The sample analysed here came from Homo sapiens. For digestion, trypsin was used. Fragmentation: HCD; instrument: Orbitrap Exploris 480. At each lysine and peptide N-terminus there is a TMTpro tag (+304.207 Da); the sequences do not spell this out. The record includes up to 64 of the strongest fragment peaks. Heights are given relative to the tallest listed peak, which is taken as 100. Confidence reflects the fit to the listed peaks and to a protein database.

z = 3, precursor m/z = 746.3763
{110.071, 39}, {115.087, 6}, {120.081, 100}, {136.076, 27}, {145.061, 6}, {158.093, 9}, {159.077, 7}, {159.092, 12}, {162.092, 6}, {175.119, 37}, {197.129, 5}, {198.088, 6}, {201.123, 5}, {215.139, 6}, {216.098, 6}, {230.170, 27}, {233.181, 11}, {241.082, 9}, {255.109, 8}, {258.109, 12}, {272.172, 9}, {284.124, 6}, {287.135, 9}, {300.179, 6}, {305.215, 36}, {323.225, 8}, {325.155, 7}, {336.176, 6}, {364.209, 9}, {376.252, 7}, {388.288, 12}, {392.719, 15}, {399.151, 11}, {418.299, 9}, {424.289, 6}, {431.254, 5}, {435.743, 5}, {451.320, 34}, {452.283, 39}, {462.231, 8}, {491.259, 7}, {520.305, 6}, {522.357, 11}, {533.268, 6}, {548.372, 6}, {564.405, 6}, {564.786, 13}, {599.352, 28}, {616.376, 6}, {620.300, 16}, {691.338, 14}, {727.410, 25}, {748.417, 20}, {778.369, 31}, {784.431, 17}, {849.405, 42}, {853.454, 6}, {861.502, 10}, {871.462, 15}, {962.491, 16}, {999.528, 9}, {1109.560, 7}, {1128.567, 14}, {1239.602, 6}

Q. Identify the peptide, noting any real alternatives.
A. FFQGSQEFLASASASAER
Assignment confidence: 99%

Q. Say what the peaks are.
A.
175.119	y1
462.231	y4
533.268	y5
620.300	y6
691.338	y7
778.369	y8
849.405	y9
962.491	y10
1109.560	y11
452.283	b1
599.352	b2
727.410	b3
784.431	b4
871.462	b5
999.528	b6
1128.567	b7
158.093	y1-NH3
287.135	y2-NH3
853.454	b5-H2O
424.289	a1
145.061	internal GS
159.077	internal AS
198.088	internal SQ-H2O
216.098	internal SQ
258.109	internal QE
120.081	F immonium
305.215	tag ion

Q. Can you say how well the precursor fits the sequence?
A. That is an error of -0.6 ppm, since the calculated m/z is 746.3768.

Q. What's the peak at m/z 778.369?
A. m/z 778.369 is assigned as y8, that is, the last 8 residues (SASASAER), charge 1+.